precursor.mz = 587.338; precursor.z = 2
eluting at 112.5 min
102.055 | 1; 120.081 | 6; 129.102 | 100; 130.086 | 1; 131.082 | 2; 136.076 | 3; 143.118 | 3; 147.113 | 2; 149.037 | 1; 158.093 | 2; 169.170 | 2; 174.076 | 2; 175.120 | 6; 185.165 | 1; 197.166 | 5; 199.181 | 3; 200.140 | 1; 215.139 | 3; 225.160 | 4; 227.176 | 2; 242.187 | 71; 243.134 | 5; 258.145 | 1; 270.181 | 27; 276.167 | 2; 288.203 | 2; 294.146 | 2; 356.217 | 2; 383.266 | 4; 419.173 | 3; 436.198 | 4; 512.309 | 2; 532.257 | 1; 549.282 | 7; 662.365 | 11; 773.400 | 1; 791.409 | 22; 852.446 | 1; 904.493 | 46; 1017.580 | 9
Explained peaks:
175.120	y1 +R
276.167	y2 +T
436.198	y3 +C[+57.0215]
549.282	y4 +L
662.365	y5 +I
791.409	y6 +E
904.493	y7 +I
1017.580	y8 +L
270.181	b2 +[+57.0215]-VL
383.266	b3 +I
512.309	b4 +E
158.093	y1-NH3
419.173	y3-NH3
532.257	y4-NH3
773.400	y6-H2O
129.102	a1
242.187	a2
199.181	internal-LI-CO
215.139	internal-IE-CO
227.176	internal-LI
243.134	internal-IE
356.217	internal-LIE
102.055	immonium E
Interpretation: [+57.0215]-VLIEILC[+57.0215]TR (fairly confident, 85%)
Modifications: carbamidomethylation on the N-terminus and carbamidomethylation on C7
Molecular formula: C51H92N14O15S
Theoretical neutral mass: 1172.6587 Da
Intensity explained: 89%
Bond coverage: 8 of 8
From protein: Annexin A7 (ANXA7, P20073)
Location: 279-287
Neutral mass: 1172.661 Da

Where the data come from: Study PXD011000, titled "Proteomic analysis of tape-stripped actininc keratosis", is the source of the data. The sample analysed here came from Homo sapiens. The sample: material: skin stratum corneum (tape strip); clinical group: actinic keratosis lesion. Digestion was done with trypsin. Acquisition details: instrument Q Exactive, fragmentation HCD.